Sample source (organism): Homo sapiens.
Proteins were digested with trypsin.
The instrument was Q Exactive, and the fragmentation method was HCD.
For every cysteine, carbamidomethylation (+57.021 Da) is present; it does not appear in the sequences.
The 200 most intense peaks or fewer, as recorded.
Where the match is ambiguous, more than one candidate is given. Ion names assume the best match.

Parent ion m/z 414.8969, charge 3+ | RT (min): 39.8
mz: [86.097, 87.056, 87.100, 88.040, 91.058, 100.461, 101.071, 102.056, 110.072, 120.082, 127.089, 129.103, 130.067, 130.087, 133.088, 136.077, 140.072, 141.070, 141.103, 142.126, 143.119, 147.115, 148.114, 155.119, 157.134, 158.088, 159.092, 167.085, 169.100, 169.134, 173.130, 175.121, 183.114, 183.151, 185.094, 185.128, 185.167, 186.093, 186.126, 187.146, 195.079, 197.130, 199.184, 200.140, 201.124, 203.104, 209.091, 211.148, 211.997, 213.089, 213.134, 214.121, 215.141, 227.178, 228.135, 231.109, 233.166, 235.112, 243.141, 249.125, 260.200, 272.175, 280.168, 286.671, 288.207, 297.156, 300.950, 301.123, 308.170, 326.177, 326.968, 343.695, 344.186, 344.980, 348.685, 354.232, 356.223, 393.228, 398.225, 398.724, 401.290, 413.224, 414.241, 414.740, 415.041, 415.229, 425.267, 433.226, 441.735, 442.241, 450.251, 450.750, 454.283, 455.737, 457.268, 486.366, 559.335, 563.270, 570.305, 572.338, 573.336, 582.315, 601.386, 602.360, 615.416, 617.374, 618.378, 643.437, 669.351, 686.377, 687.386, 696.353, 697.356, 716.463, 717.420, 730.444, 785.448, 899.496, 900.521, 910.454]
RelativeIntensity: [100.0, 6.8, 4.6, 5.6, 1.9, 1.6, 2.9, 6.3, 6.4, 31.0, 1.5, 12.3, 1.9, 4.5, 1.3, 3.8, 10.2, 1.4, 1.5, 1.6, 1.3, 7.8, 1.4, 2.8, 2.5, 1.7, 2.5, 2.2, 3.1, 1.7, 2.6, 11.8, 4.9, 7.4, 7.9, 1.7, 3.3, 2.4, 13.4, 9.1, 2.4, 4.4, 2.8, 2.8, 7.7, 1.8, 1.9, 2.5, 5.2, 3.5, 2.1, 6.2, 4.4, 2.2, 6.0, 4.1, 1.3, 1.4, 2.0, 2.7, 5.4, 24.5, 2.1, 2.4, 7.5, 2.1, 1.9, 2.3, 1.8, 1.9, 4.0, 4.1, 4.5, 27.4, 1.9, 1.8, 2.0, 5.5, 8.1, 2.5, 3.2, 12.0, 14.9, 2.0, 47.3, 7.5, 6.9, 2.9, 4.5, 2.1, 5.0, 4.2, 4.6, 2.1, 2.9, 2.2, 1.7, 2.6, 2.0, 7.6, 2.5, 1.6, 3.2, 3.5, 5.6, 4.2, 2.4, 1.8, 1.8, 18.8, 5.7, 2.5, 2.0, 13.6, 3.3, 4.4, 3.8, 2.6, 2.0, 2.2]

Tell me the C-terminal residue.
Arginine, written R.

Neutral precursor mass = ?
Multiplying (m/z − 1.00728) by 3 gives a neutral mass of 1241.669 Da.

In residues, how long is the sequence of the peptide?
Its length is 10 residues.

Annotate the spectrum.
y1 = 175.121 | y2 = 288.207 | y3 = 425.267 | y3²⁺ = 213.134 | y4 = 572.338 | y4²⁺ = 286.671 | y5 = 686.377 | y5²⁺ = 343.695 | y6 = 785.448 | y6²⁺ = 393.228 | y7 = 899.496 | y7²⁺ = 450.251 | b3 = 344.186 | y5-NH3 = 669.351 | y7-NH3²⁺ = 441.735 | b2-H2O = 213.089 | b3-H2O = 326.177 | a1 = 102.056 | a2 = 203.104 | internal NV-CO = 186.126 | internal TL-CO = 187.146 | internal TL-H2O = 197.130 | internal LN-CO = 200.140 | internal NV = 214.121 | internal TL = 215.141 | internal LN = 228.135 | internal FHL = 398.225 | L/I immonium = 86.097 | N immonium = 87.056 | H immonium = 110.072 | F immonium = 120.082 | L/I immonium 13C = 87.100 | y7-NH3²⁺ 13C = 442.241 | y7²⁺ 13C = 450.750 | y4 13C = 573.336 | y5 13C = 687.386

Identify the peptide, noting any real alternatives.
ETLNVNFHLR
Reliability: 0.99

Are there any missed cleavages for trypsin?
It has none.